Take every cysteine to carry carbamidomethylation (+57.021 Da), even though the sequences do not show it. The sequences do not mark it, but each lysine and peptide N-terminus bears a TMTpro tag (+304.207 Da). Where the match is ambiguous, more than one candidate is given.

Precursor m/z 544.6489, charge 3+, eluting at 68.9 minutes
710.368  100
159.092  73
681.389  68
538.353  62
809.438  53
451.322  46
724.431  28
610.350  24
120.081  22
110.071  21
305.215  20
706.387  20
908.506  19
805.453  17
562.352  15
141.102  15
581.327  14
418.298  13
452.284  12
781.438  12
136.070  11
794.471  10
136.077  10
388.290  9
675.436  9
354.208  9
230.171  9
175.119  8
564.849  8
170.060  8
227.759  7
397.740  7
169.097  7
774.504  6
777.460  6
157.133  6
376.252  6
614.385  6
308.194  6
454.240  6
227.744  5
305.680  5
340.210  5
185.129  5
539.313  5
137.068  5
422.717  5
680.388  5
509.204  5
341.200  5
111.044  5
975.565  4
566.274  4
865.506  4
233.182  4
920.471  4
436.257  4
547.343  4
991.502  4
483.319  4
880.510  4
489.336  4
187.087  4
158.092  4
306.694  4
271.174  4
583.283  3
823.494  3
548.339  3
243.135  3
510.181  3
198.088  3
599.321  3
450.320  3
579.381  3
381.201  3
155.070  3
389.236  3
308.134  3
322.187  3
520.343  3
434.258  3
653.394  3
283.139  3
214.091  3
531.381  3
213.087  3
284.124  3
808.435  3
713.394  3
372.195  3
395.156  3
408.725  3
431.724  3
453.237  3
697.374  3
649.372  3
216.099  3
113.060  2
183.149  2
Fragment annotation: b3+ 710.368; immonium W 159.092; y2+ 538.353; b4+ 809.438; y1+ 451.322; y3+ 724.431; immonium F 120.081; cleaved tag 305.215; b5+ 908.506; b2+ 581.327; b1+ 452.284; a4+ 781.438; y3-NH3++ 354.208; y5+++ 308.194; a5+ 880.510; y4+ 823.494; y2-H2O+ 520.343
Call: FEEVVWSK
Confidence in the match: high
Alternatives: none
Chemical formula: C65[13C]14H120N12[15N]4O20 | Mass error: +2.0 ppm | Explained intensity: 48% | Backbone bonds with an ion: 7 of 7 | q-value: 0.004 | Observed mass: 1630.925 Da | Order not fixed by the main ion series: none

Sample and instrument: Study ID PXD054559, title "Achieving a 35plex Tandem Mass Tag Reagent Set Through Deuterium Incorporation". This sample is of Homo sapiens origin. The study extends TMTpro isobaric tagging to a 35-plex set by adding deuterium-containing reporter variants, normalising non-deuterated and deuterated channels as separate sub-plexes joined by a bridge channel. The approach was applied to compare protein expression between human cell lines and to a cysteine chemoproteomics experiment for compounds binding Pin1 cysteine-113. Sample conditions: material: cells. Enzyme: trypsin. Fragmentation was done with HCD.